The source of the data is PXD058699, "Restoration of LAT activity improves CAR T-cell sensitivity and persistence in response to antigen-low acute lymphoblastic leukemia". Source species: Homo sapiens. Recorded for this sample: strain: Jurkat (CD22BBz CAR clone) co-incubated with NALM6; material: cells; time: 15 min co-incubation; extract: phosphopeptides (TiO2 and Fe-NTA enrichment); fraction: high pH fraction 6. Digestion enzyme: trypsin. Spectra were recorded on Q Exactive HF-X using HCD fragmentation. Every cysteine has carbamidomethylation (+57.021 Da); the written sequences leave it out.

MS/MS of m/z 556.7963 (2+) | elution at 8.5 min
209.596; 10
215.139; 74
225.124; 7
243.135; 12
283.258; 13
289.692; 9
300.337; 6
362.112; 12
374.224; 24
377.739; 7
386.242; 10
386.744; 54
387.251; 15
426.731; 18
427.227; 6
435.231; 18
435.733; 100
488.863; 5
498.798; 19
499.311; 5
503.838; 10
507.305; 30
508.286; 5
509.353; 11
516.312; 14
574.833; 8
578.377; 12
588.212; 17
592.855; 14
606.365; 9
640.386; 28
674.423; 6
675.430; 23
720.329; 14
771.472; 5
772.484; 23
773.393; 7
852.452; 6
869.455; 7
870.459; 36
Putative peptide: ELPPS[Phospho]PEK[Label:2H(4)]K[Label:2H(4)]
Estimated confidence: very strong
Mods: phosphorylation on S5, a SILAC label on K8 and a SILAC label on K9 | Monoisotopic mass: 1111.5766 Da | Precursor mass error: +1.3 ppm | Share of listed intensity explained: 60% | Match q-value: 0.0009 | Protein match: Microtubule-associated protein 4 (MAP4, P27816) | Location: 692-700 | Taxon: Homo sapiens | Observed mass: 1111.578 Da | Residues the ladder does not order: E1-L2, P3-S5, P6-E7
Annotated peaks: 215.139 = a2+, 225.124 = b2-H2O+, 243.135 = b2+, 283.258 = y2+, 289.692 = y5-H3PO4++, 362.112 = int. PPS[Phospho], 386.744 = y7-H3PO4++, 426.731 = y7-H2O++, 435.733 = y7++, 509.353 = y4+, 578.377 = y5-H3PO4+, 675.430 = y6-H3PO4+, 720.329 = int. PPS[Phospho]PEK[Label:2H(4)], 772.484 = y7-H3PO4+, 852.452 = y7-H2O+, 870.459 = y7+